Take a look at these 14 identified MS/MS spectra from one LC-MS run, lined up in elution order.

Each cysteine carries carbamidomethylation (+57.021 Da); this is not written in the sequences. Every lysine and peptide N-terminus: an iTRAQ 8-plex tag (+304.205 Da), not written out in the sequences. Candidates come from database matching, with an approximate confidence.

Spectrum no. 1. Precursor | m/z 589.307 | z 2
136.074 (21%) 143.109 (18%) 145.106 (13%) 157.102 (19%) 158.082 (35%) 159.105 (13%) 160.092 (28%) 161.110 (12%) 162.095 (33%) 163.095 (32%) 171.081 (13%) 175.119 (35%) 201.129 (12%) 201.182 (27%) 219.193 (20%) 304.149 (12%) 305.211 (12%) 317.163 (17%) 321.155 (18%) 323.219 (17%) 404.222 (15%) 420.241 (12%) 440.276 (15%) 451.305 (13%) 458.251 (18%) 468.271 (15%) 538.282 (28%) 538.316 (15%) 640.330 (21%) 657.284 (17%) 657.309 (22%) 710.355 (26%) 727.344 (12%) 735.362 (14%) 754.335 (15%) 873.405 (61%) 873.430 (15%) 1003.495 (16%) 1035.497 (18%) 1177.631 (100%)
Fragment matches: 175.119 -> y1 +R, 710.355 -> y6, 468.271 -> b1 +Y, 640.330 -> b3 +GD, 727.344 -> b4 +S, 1003.495 -> b6 +LY, 321.155 -> y2-NH3, 440.276 -> a1, 136.074 -> Imm-Y, 305.211 -> tag ion
Proposed peptide: YGDSLYR (0.90)
PTMs: only the fixed ones; Elemental formula: C46[13C]7H80N13[15N]O16; Calculated monoisotopic mass: 1176.6082 Da; Backbone bonds with an ion: 4 of 6; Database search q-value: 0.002; Precursor neutral mass: 1176.599 Da

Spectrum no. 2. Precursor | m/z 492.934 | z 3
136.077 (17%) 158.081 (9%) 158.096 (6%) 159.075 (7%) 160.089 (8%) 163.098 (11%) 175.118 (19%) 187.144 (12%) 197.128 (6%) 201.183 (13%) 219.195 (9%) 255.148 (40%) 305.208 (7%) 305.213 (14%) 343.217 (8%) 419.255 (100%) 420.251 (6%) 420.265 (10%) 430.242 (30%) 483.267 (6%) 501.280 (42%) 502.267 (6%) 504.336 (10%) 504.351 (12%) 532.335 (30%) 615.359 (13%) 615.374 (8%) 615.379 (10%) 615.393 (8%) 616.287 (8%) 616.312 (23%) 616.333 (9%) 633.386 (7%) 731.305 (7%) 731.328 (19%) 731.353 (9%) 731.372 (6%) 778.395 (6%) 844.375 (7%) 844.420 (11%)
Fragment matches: 175.118 -> y1 +R, 430.242 -> y4 +SAP, 501.280 -> y5 +A, 616.312 -> y6 +D, 731.328 -> y7 +D, 844.420 -> y8 +L, 419.255 -> b1 +N, 532.335 -> b2 +I, 633.386 -> b3 +T, 255.148 -> y2-NH3, 483.267 -> y5-H2O, 615.379 -> b3-H2O, 504.351 -> a2, 159.075 -> internal AS, 305.213 -> tag ion
Proposed peptide: NITLDDASAPR (0.99)
PTMs: only the fixed ones; Elemental formula: C55[13C]7H105N18[15N]O22; Calculated monoisotopic mass: 1475.7887 Da; Backbone bonds with an ion: 8 of 10; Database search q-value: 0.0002; Precursor neutral mass: 1475.780 Da

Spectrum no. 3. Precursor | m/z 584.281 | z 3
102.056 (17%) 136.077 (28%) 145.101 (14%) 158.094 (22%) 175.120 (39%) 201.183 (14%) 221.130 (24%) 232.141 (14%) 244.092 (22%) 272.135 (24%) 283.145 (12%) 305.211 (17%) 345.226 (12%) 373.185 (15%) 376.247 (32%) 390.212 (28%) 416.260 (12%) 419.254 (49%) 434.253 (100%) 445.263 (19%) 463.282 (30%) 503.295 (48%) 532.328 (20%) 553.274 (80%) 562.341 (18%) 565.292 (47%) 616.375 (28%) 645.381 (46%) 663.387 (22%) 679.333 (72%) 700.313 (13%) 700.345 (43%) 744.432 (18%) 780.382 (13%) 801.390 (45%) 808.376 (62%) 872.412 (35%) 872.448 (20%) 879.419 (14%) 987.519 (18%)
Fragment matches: 175.120 -> y1 +R, 390.212 -> y3 +TN, 553.274 -> y4 +Y, 700.345 -> y5 +F, 801.390 -> y6 +T, 872.412 -> y7 +A, 434.253 -> b1 +E, 565.292 -> b2 +M, 679.333 -> b3 +N, 808.376 -> b4 +E, 879.419 -> b5 +A, 158.094 -> y1-NH3, 272.135 -> y2-NH3, 373.185 -> y3-NH3, 780.382 -> a4, 244.092 -> internal NE, 102.056 -> Imm-E, 136.077 -> Imm-Y, 305.211 -> tag ion
Proposed peptide: EMNEAATFYTNR (0.99)
PTMs: only the fixed ones; Elemental formula: C68[13C]7H115N20[15N]O25S; Calculated monoisotopic mass: 1749.8299 Da; Backbone bonds with an ion: 10 of 11; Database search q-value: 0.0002; Precursor neutral mass: 1749.821 Da

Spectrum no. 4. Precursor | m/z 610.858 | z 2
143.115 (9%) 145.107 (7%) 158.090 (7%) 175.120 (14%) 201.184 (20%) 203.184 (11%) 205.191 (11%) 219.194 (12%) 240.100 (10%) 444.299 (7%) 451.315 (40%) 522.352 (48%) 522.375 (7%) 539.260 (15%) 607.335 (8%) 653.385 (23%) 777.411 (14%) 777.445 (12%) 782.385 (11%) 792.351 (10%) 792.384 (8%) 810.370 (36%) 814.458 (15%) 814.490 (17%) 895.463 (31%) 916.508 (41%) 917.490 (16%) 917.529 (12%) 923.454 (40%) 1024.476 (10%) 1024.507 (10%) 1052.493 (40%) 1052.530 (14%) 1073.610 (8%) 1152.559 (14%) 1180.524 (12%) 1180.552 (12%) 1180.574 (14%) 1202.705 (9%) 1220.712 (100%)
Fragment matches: 175.120 -> y1 +R, 444.299 -> y4 +VIG, 777.445 -> b4, 158.090 -> y1-NH3, 1220.712 -> precursor
Proposed peptide: TIEEVIGR (0.90)
PTMs: only the fixed ones; Elemental formula: C46[13C]7H93N14[15N]O17; Calculated monoisotopic mass: 1219.7079 Da; Backbone bonds with an ion: 2 of 7; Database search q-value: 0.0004; Precursor neutral mass: 1219.701 Da

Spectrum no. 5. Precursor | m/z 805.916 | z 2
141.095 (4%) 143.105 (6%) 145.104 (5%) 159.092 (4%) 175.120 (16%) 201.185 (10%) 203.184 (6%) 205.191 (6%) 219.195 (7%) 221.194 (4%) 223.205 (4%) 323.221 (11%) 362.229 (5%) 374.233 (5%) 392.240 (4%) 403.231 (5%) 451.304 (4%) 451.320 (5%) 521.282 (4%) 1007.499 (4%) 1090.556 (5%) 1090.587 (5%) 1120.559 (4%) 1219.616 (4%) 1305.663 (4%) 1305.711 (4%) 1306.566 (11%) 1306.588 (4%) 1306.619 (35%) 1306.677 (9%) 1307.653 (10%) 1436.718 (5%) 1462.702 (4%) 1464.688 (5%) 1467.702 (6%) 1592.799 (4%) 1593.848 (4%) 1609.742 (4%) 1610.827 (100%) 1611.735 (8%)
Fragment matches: 175.120 -> y1 +R, 403.231 -> y3 +LD, 1090.556 -> y9, 1219.616 -> y10 +E, 392.240 -> b1 +S, 521.282 -> b2 +E, 1436.718 -> b10, 1610.827 -> precursor, 159.092 -> Imm-W
Proposed peptide: SEGLTTWELDR (0.90)
PTMs: only the fixed ones; Elemental formula: C63[13C]7H111N18[15N]O24; Calculated monoisotopic mass: 1609.8255 Da; Backbone bonds with an ion: 4 of 10; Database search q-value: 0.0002; Precursor neutral mass: 1609.817 Da

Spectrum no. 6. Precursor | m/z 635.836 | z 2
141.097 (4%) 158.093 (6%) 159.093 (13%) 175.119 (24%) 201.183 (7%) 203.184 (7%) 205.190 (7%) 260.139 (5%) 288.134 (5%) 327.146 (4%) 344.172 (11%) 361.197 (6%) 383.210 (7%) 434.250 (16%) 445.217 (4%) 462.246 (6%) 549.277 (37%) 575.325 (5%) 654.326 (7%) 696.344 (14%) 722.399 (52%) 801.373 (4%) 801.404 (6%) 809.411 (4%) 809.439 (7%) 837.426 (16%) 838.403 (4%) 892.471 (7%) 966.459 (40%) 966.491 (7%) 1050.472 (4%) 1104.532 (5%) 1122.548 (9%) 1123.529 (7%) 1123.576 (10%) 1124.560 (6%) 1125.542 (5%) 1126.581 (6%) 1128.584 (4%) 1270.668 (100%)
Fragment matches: 175.119 -> y1 +R, 361.197 -> y2 +W, 462.246 -> y3 +T, 575.325 -> y4 +I, 722.399 -> y5 +F, 837.426 -> y6 +D, 434.250 -> b1 +E, 549.277 -> b2 +D, 696.344 -> b3 +F, 809.439 -> b4 +I, 158.093 -> y1-NH3, 344.172 -> y2-NH3, 445.217 -> y3-NH3, 892.471 -> b5-H2O, 1270.668 -> precursor, 260.139 -> internal TW-CO, 288.134 -> internal TW, 159.093 -> Imm-W
Proposed peptide: EDFITWR (0.85); else EDFLTWR (0.15)
Leucine and isoleucine cannot be told apart here.
PTMs: only the fixed ones; Elemental formula: C52[13C]7H87N14[15N]O16; Calculated monoisotopic mass: 1269.6660 Da; Backbone bonds with an ion: 6 of 6; Precursor neutral mass: 1269.657 Da

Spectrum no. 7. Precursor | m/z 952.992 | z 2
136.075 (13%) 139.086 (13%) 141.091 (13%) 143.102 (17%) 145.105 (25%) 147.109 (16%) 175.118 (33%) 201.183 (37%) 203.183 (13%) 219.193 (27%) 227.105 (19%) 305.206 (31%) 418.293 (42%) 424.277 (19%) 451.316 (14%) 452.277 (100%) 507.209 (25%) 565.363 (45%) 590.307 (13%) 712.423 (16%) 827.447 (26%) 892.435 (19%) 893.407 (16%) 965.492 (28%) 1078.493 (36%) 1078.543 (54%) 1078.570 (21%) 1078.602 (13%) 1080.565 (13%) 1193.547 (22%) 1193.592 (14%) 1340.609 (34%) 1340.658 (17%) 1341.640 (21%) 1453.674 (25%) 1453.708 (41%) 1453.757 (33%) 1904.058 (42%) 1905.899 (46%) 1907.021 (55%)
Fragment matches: 175.118 -> y1 +R, 590.307 -> y5, 892.435 -> y8 +SSQ, 1078.543 -> y10 +SV, 1193.547 -> y11 +D, 1340.609 -> y12 +F, 1453.708 -> y13 +L, 452.277 -> b1 +F, 565.363 -> b2 +L, 712.423 -> b3 +F, 827.447 -> b4 +D
Proposed peptide: FLFDSVSSQNMGLR (0.99)
PTMs: only the fixed ones; Elemental formula: C77[13C]7H133N22[15N]O25S; Calculated monoisotopic mass: 1903.9769 Da; Backbone bonds with an ion: 7 of 13; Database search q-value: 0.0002; Precursor neutral mass: 1903.969 Da

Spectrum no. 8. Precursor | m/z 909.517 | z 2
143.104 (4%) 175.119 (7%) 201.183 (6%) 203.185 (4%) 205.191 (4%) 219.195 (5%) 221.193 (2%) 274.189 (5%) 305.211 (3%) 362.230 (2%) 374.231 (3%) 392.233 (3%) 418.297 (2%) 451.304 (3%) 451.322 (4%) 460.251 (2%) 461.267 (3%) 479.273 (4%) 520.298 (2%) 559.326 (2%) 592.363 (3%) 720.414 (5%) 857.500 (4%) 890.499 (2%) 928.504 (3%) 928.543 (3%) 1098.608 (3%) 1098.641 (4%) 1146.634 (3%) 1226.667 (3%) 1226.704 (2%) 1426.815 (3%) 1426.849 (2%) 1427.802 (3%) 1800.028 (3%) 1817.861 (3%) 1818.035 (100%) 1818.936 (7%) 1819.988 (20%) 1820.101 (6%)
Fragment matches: 175.119 -> y1 +R, 274.189 -> y2 +V, 460.251 -> y4 +GE, 559.326 -> y5 +V, 857.500 -> y8 +GQI, 928.504 -> y9 +A, 1098.641 -> y11 +GL, 1226.667 -> y12 +Q, 1426.815 -> y14 +SL, 479.273 -> b2 +SS, 592.363 -> b3 +L, 720.414 -> b4 +Q, 1146.634 -> b9, 461.267 -> b2-H2O, 1818.035 -> precursor, 305.211 -> tag ion
Proposed peptide: SSLQGLAGQIVGEVR (0.99)
PTMs: only the fixed ones; Elemental formula: C71[13C]7H136N23[15N]O25; Calculated monoisotopic mass: 1817.0314 Da; Backbone bonds with an ion: 11 of 14; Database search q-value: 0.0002; Precursor neutral mass: 1817.019 Da

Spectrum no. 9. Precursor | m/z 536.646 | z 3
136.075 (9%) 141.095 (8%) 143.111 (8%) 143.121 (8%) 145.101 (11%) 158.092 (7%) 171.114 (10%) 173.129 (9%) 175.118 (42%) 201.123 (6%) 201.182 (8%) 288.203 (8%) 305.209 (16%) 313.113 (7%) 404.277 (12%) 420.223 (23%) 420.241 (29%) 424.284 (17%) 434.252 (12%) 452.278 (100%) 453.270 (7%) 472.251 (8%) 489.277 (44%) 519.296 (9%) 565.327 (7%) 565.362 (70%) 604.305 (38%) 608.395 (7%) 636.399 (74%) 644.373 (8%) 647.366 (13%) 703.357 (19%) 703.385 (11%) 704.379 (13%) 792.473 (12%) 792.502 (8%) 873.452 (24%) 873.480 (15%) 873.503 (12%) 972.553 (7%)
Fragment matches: 175.118 -> y1 +R, 489.277 -> y4 +NTV, 604.305 -> y5 +D, 703.385 -> y6 +V, 873.480 -> y8 +GL, 972.553 -> y9 +V, 452.278 -> b1 +F, 565.362 -> b2 +L, 636.399 -> b3 +A, 792.502 -> b5 +VG, 158.092 -> y1-NH3, 472.251 -> y4-NH3, 424.284 -> a1, 171.114 -> internal AV, 173.129 -> internal TV-CO, 201.123 -> internal TV
Proposed peptide: FLAVGLVDNTVR (0.99)
PTMs: only the fixed ones; Elemental formula: C66[13C]7H122N19[15N]O20; Calculated monoisotopic mass: 1606.9349 Da; Backbone bonds with an ion: 9 of 11; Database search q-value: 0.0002; Precursor neutral mass: 1606.916 Da

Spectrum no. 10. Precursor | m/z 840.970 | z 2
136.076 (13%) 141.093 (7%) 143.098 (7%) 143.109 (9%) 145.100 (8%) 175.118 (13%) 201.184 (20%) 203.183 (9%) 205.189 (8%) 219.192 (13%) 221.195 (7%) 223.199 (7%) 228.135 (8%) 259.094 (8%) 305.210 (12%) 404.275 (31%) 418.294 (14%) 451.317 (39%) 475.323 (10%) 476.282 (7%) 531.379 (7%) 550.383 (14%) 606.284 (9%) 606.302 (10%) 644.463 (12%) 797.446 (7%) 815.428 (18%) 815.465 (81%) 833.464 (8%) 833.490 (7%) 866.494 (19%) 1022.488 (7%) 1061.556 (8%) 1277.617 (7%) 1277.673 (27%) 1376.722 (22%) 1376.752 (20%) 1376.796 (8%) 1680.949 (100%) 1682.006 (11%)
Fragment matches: 175.118 -> y1 +R, 476.282 -> y4 +LST, 815.465 -> y7 +PLE, 1277.673 -> y11, 404.275 -> b1 +V, 475.323 -> b2 +A, 866.494 -> b5 +YLD, 797.446 -> y7-H2O, 1680.949 -> precursor, 136.076 -> Imm-Y, 305.210 -> tag ion
Proposed peptide: VAYLDPLELSTR (0.90)
PTMs: only the fixed ones; Elemental formula: C69[13C]7H125N18[15N]O23; Calculated monoisotopic mass: 1679.9401 Da; Backbone bonds with an ion: 5 of 11; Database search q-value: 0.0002; Precursor neutral mass: 1679.925 Da

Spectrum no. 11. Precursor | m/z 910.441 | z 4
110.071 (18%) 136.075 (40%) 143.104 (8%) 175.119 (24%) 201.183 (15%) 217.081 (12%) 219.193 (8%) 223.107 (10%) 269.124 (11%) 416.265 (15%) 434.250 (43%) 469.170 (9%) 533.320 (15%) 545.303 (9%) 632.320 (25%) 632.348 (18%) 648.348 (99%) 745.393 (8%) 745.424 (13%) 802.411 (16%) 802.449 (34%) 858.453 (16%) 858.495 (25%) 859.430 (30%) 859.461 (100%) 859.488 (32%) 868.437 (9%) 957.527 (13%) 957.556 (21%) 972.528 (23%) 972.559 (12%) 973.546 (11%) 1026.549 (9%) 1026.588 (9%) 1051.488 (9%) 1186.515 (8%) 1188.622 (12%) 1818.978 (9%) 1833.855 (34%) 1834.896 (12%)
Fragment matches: 175.119 -> y1 +R, 416.265 -> y3 +QI, 545.303 -> y4 +E, 632.348 -> y5 +S, 745.424 -> y6 +L, 802.449 -> y7 +G, 859.461 -> y8 +G, 972.559 -> y9 +I, 1188.622 -> y11 +SE, 434.250 -> b1 +E, 533.320 -> b2 +V, 648.348 -> b3 +D, 745.393 -> b4 +P, 858.495 -> b5 +L, 957.556 -> b6 +V, 1833.855 -> b13, 1051.488 -> b16++ +PGN, 217.081 -> internal SE, 269.124 -> internal PGN, 469.170 -> internal SHED, 110.071 -> Imm-H, 136.075 -> Imm-Y
Proposed peptide: EVDPLVYNMSHEDPGNVSYSEIGGLSEQIR (0.99)
PTMs: only the fixed ones; Elemental formula: C150[13C]7H244N41[15N]O55S; Calculated monoisotopic mass: 3637.7513 Da; Backbone bonds with an ion: 17 of 29; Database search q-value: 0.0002; Precursor neutral mass: 3637.735 Da

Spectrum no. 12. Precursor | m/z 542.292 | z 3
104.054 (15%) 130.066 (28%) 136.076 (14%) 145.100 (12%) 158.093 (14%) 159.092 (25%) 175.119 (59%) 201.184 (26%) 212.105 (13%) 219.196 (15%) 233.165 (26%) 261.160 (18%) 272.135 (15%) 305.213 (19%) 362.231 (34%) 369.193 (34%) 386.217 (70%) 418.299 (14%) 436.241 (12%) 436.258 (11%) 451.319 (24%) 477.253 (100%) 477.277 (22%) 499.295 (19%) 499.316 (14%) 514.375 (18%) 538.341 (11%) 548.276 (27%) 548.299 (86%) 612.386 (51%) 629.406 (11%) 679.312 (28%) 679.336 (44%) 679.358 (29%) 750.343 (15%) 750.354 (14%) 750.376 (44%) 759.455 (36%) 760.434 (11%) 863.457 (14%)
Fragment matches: 175.119 -> y1 +R, 514.375 -> y4 +LLL, 629.406 -> y5 +D, 436.258 -> b1 +M, 158.093 -> y1-NH3, 104.054 -> Imm-M, 159.092 -> Imm-W, 305.213 -> tag ion
Proposed peptide: MWSASEDLLLR (0.90)
PTMs: only the fixed ones; Elemental formula: C65[13C]7H117N18[15N]O21S; Calculated monoisotopic mass: 1623.8597 Da; Backbone bonds with an ion: 4 of 10; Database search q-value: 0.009; Precursor neutral mass: 1623.854 Da

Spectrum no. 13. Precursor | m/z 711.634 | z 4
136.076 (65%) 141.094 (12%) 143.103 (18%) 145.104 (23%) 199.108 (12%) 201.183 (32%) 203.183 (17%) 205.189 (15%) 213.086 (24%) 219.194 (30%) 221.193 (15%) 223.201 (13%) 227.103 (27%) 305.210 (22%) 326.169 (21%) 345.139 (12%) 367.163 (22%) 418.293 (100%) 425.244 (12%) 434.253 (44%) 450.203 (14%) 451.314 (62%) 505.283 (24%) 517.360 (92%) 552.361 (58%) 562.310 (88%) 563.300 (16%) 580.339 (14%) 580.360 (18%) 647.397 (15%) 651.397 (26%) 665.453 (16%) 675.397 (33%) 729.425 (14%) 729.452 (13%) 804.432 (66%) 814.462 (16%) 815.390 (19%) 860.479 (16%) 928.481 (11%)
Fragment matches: 451.314 -> y1 +K, 580.360 -> y2 +E, 651.397 -> y3 +A, 814.462 -> y4 +Y, 434.253 -> b1 +E, 505.283 -> b2 +A, 562.310 -> b3 +G, 675.397 -> b4 +I, 804.432 -> b5 +E, 647.397 -> a4, 136.076 -> Imm-Y, 305.210 -> tag ion
Proposed peptide: EAGIEPGPDTYLALLNAYAEK (0.90)
PTMs: only the fixed ones; Elemental formula: C115[13C]14H203N29[15N]2O40; Calculated monoisotopic mass: 2842.5214 Da; Backbone bonds with an ion: 9 of 20; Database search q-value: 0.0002; Precursor neutral mass: 2842.507 Da

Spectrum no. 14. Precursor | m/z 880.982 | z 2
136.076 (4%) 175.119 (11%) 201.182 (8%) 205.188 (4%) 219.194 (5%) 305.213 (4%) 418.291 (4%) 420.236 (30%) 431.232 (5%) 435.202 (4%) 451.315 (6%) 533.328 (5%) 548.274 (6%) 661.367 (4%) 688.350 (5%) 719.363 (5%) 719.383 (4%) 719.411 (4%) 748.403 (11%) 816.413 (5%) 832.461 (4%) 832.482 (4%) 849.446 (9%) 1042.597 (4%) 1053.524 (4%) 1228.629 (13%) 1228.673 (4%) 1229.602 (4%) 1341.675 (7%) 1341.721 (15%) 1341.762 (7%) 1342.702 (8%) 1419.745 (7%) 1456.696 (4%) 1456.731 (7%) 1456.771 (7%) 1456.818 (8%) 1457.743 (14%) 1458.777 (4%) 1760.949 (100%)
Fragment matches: 175.119 -> y1 +R, 431.232 -> y5, 688.350 -> y7 +AW, 816.413 -> y8 +Q, 1042.597 -> y10 +LL, 1228.629 -> y12 +GE, 1341.721 -> y13 +L, 420.236 -> b1 +D, 533.328 -> b2 +L, 719.383 -> b4 +GE, 832.461 -> b5 +L, 1458.777 -> b11, 1760.949 -> precursor, 305.213 -> tag ion
Proposed peptide: DLGELLQAWGAGAR (0.99)
PTMs: only the fixed ones; Elemental formula: C71[13C]7H125N22[15N]O23; Calculated monoisotopic mass: 1759.9524 Da; Backbone bonds with an ion: 9 of 13; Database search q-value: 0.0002; Precursor neutral mass: 1759.949 Da

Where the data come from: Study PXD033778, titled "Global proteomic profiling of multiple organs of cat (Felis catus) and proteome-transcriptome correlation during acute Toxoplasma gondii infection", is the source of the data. Sample: Felis catus. Recorded for this sample: time: 7 days post-infection. The digesting enzyme was trypsin. Run on TripleTOF 5600.